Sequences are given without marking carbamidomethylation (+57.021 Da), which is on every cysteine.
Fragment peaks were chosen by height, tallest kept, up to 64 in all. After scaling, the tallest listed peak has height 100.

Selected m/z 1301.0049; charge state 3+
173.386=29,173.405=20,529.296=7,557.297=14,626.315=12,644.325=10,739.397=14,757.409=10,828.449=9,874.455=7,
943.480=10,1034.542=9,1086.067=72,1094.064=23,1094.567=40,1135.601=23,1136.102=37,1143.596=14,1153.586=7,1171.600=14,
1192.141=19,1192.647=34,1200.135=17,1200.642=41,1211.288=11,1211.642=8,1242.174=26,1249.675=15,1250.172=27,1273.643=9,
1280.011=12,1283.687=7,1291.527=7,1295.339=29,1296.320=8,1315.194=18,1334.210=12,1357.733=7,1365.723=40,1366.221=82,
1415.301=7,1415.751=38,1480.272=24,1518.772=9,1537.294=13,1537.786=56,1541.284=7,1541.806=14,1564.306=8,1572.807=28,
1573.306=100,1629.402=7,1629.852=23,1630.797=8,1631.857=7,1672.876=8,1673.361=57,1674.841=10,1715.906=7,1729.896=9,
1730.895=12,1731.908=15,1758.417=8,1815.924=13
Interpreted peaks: 1034.54 (y9), 1086.07 (y20^2), 1135.60 (y21^2), 1192.14 (y22^2), 1315.19 (y24^2), 1365.72 (y25^2), 1537.29 (y28^2), 1572.81 (y29^2), 1672.88 (y31^2), 557.30 (b6), 644.33 (b7), 757.41 (b8), 828.45 (b9), 943.48 (b10), 1171.60 (b12), 1730.90 (b17), 1564.31 (y29-NH3^2), 626.32 (b7-H2O), 739.40 (b8-H2O), 1153.59 (b12-H2O), 529.30 (a6), 1143.60 (a12), 1295.34 (precursor-NH3^3), 1136.10 (y21^2 iso1), 1192.65 (y22^2 iso1), 1366.22 (y25^2 iso1), 1573.31 (y29^2 iso1), 1731.91 (b17 iso1)
Match: TGIN[Deamidated]GLSIADEVTM[Oxidation]VIVPDLVTAATRPDGTIDLAMWK
Match confidence: low

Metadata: This sample is of Ferrimicrobium acidiphilum DSM 19497 origin. Recorded for this sample: run type: fraction series; strain: DSM 19497; material: cells; fraction: basic reverse phase fraction 03. Proteins were subjected to digestion with trypsin. Recorded with HCD fragmentation (instrument: Orbitrap Fusion).